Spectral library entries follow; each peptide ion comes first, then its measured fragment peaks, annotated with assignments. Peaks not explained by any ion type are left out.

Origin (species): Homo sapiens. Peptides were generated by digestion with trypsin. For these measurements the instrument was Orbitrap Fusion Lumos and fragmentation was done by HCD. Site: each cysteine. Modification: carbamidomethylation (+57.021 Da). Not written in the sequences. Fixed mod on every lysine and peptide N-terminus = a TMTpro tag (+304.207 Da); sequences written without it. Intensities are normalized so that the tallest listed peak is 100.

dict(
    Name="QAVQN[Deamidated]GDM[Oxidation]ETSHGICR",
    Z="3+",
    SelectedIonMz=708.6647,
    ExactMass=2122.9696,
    peaks={504.310: (100, "b2"), 603.379: (72, "b3"), 731.436: (47, "b4"), 433.273: (43, "b1"), 505.255: (37, "y4"), 729.345: (30, "y6"), 687.665: (29, "precursor-CH4SO(3+) M+1"), 335.149: (24, "y2"), 1329.547: (20, "y12-CH4SO"), 830.392: (20, "y7"), 575.383: (16, "a3"), 110.071: (15, "immonium H"), 687.331: (14, "precursor-CH4SO(3+)"), 321.661: (13, "y5(2+)"), 175.119: (13, "y1"), 1215.523: (12, "y11-CH4SO M+1"), 416.142: (11, "QN[Deamidated]GD internal"), 1157.496: (11, "y10-CH4SO"), 1214.521: (11, "y11-CH4SO"), 1018.507: (10, "b7"), 1393.549: (10, "y12"), 642.314: (10, "y5"), 1042.472: (10, "y9-CH4SO"), 288.082: (9, "N[Deamidated]GD internal"), 959.440: (9, "y8"), 846.466: (8, "b5"), 702.662: (8, "precursor-H2O(3+)")}
)
Posterior probability: 98%

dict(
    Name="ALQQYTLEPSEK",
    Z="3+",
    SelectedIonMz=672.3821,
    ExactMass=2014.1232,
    peaks={764.446: (100, "y4"), 745.452: (56, "b4"), 617.394: (53, "b3"), 489.335: (42, "b2"), 667.394: (30, "y3"), 382.727: (27, "y4(2+)"), 451.320: (26, "y1"), 136.076: (24, "immonium Y"), 376.251: (21, "b1"), 991.552: (21, "b6-H2O"), 580.362: (17, "y2"), 1009.562: (16, "b6"), 908.515: (16, "b5"), 375.166: (12, "QYT-H2O internal"), 875.478: (10, "y5-H2O"), 187.144: (10, "TL-CO internal"), 893.489: (9, "y5"), 1251.688: (9, "b8"), 247.107: (6, "YT-H2O internal"), 1122.645: (5, "b7"), 157.097: (5, "PS-CO internal"), 717.457: (4, "a4"), 243.134: (4, "LE internal"), 305.214: (4, "whole tag"), 880.520: (4, "a5"), 649.383: (4, "y3-H2O"), 728.425: (4, "b4-NH3"), 1006.573: (4, "y6"), 265.118: (4, "YT internal"), 215.139: (4, "TL internal"), 589.399: (3, "a3"), 562.351: (3, "y2-H2O"), 1104.635: (3, "b7-H2O"), 185.092: (3, "PS internal"), 1107.620: (2, "y7"), 344.181: (2, "TLE internal"), 257.124: (2, "QQ internal"), 373.722: (2, "y4-H2O(2+)"), 237.123: (2, "YT-CO internal"), 242.150: (2, "LQ internal"), 393.177: (2, "QYT internal"), 348.256: (2, "a1"), 217.082: (2, "SE internal"), 292.129: (2, "QY internal"), 981.568: (1, "a6"), 264.134: (1, "QY-CO internal"), 1094.649: (1, "a7"), 189.087: (1, "SE-CO internal"), 461.341: (1, "a2"), 167.081: (1, "PS-H2O internal"), 891.488: (1, "b5-NH3")}
)
Posterior probability: 99%

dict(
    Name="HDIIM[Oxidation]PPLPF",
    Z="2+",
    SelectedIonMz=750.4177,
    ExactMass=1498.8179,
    peaks={263.139: (100, "y2"), 930.503: (91, "b5"), 465.755: (83, "b5(2+)"), 783.468: (75, "b4"), 557.300: (68, "b2"), 570.328: (60, "y5"), 670.384: (60, "b3"), 866.505: (55, "b5-CH4SO"), 308.196: (48, "PPL internal"), 442.273: (15, "b1"), 183.149: (14, "PL-CO internal"), 642.390: (13, "a3"), 514.282: (11, "b6(2+)"), 755.473: (10, "a4"), 167.118: (8, "PP-CO internal"), 195.112: (7, "PP internal"), 456.750: (7, "b5-H2O(2+)"), 1237.693: (6, "b8"), 1209.697: (6, "a8"), 455.232: (5, "IM[Oxidation]PP internal"), 414.278: (5, "a1"), 912.492: (4, "b5-H2O"), 765.457: (4, "b4-H2O"), 1173.693: (4, "b8-CH4SO"), 245.095: (4, "M[Oxidation]P internal"), 120.081: (4, "immonium F"), 305.214: (3, "whole tag"), 473.275: (3, "y4"), 342.148: (3, "M[Oxidation]PP internal"), 405.249: (2, "PPLP internal"), 211.144: (2, "PL internal"), 1027.554: (2, "b6"), 110.071: (2, "immonium H"), 718.417: (2, "precursor-CH4SO(2+)"), 376.223: (1, "y3"), 529.306: (1, "a2"), 261.127: (1, "IM[Oxidation] internal"), 963.557: (1, "b6-CH4SO"), 217.100: (1, "M[Oxidation]P-CO internal")}
)
Posterior probability: 99%